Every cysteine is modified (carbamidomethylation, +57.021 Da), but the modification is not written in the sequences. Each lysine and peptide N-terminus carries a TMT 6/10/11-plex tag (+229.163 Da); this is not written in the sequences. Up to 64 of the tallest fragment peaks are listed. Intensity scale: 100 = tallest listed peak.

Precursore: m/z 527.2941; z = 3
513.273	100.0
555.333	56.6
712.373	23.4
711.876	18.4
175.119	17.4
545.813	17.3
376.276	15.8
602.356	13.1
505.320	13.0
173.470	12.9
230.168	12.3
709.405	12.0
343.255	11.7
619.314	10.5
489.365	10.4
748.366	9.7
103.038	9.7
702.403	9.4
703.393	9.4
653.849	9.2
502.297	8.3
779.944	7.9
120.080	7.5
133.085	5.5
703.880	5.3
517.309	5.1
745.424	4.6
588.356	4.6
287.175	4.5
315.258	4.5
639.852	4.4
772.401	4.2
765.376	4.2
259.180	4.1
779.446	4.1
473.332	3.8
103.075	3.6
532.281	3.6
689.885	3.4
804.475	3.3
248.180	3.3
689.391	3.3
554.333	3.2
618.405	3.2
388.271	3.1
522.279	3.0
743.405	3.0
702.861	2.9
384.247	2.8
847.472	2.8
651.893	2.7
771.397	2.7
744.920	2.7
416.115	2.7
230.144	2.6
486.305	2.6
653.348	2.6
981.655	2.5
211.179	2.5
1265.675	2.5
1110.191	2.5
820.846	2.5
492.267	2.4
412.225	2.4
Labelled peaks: 175.119 y1 +R | 517.309 y5 | 513.273 y9++ | 619.314 y11++ +PD | 343.255 b1 +L | 555.333 b3 +PD | 702.403 b4 +F | 748.366 y7-NH3 | 315.258 a1 | 120.080 immonium F | 230.168 tag ion
Potential peptides:
1) LPDFLPETAAVR, carrying a sodium ion in place of a proton (+21.982 Da) at an undetermined site 90%
Protein match: Malate synthase (MS1, Q6X898); Location: 61-72; Species: Chlamydomonas reinhardtii

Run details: The sample was obtained from Chlamydomonas reinhardtii. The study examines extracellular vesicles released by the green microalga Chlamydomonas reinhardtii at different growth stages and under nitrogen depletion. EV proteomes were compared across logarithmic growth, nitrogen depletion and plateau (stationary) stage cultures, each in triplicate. Sample conditions: material: extracellular vesicles from culture medium. The peptides come from proteins digested with trypsin. Acquired on Orbitrap Fusion with HCD.